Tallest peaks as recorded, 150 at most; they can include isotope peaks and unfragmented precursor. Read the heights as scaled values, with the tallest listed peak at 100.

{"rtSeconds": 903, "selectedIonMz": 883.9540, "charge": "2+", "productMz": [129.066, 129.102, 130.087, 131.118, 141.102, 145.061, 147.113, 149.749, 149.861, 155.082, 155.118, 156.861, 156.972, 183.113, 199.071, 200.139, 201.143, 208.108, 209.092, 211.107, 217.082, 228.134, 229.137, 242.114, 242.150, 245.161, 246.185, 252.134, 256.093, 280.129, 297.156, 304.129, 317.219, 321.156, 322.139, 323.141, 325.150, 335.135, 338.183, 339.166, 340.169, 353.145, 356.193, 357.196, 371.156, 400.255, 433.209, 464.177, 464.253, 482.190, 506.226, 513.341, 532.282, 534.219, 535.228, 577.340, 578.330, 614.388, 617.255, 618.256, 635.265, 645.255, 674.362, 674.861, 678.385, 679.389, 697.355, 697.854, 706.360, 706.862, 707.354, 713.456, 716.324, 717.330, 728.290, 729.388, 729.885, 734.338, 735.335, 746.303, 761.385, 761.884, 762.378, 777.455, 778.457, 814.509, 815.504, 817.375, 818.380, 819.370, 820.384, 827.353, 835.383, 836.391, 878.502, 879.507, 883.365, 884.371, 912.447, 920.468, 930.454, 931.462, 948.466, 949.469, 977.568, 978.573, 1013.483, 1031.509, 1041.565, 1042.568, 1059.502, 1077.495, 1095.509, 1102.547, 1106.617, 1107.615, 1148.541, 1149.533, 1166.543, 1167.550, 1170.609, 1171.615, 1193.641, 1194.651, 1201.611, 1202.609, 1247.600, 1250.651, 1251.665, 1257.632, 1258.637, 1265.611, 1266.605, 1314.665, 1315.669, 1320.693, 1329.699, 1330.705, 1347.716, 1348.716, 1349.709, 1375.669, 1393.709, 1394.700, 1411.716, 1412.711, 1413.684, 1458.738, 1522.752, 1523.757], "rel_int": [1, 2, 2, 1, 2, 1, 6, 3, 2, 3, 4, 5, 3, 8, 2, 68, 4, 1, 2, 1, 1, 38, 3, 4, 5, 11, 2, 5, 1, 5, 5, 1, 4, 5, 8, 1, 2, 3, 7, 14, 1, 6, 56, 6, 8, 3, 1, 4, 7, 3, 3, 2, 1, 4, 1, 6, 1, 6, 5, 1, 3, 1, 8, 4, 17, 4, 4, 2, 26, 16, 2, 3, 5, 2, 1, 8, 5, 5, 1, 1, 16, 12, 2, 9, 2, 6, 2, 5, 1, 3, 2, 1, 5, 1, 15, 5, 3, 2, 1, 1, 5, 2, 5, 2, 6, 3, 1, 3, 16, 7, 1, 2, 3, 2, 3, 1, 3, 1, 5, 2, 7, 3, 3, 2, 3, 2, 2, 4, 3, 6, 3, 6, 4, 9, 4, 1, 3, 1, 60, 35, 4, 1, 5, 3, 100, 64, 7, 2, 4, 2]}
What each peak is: 147.113 (y1), 246.185 (y2), 317.219 (y3), 464.253 (y4), 577.340 (y5), 678.385 (y6), 777.455 (y7), 878.502 (y8), 1041.565 (y9), 1170.609 (y10), 1257.632 (y11), 1314.665 (y12), 1411.716 (y13), 706.360 (y13(2+)), 228.134 (b2), 356.193 (b3), 129.102 (y1-H2O), 130.087 (y1-NH3), 400.255 (y4-CH4SO), 513.341 (y5-CH4SO), 614.388 (y6-CH4SO), 713.456 (y7-CH4SO), 814.509 (y8-CH4SO), 977.568 (y9-CH4SO), 1106.617 (y10-CH4SO), 1193.641 (y11-CH4SO), 1347.716 (y13-CH4SO), 1393.709 (y13-H2O), 674.362 (y13-CH4SO(2+)), 697.355 (y13-H2O(2+)), 1522.752 (y14-NH3), 761.385 (y14-H2O(2+)), 211.107 (b2-NH3), 338.183 (b3-H2O), 339.166 (b3-NH3), 200.139 (a2), 145.061 (internal GS), 155.082 (internal PG), 199.071 (internal SE-H2O), 217.082 (internal SE), 242.114 (internal PGS), 242.150 (internal LQ), 371.156 (internal PGSE), 433.209 (internal TLM[Oxidation]A), 534.219 (internal PGSEY), 635.265 (internal PGSEYT), 201.143 (a2 M+1), 229.137 (b2 M+1), 340.169 (b3-NH3 M+1), 357.196 (b3 M+1), 535.228 (internal PGSEY M+1), 674.861 (y13-CH4SO(2+) M+1), 679.389 (y6 M+1), 697.854 (y13-H2O(2+) M+1), 706.862 (y13(2+) M+1), 761.884 (y14-H2O(2+) M+1), 778.457 (y7 M+1), 879.507 (y8 M+1), 978.573 (y9-CH4SO M+1), 1042.568 (y9 M+1), 1107.615 (y10-CH4SO M+1), 1171.615 (y10 M+1), 1194.651 (y11-CH4SO M+1), 1258.637 (y11 M+1), 1315.669 (y12 M+1), 1348.716 (y13-CH4SO M+1), 1349.709 (y13-CH4SO M+2), 1412.711 (y13 M+1), 1523.757 (y14-NH3 M+1)
What it could be:
1. NLQPGSEYTVTLM[Oxidation]AVK	very strong
Mods: oxidation on M13; Calculated monoisotopic mass: 1765.8920 Da; Precursor error: +0.8 ppm; Intensity explained: 76%; Order not shown by the fragments: N1-L2

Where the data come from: The protease used was trypsin. Method used for fragmentation: HCD.